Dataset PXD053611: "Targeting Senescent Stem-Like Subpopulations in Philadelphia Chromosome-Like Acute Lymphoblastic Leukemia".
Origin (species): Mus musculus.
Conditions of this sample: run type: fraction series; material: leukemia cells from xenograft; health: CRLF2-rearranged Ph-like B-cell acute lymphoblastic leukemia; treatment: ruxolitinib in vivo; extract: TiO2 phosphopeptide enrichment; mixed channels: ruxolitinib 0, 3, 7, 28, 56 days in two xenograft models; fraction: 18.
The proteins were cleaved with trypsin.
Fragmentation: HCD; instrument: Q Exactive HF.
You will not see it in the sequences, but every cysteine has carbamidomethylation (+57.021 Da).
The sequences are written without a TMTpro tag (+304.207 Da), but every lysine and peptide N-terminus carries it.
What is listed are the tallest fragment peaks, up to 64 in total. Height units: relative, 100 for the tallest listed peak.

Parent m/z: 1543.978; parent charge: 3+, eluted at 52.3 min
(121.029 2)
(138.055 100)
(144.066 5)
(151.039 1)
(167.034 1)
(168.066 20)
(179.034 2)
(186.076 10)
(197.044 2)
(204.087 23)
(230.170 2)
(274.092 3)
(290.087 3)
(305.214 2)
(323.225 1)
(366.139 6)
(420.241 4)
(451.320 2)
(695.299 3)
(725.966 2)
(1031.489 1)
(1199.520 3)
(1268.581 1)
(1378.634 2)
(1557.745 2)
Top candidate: none found
Measured neutral mass: 4628.912 Da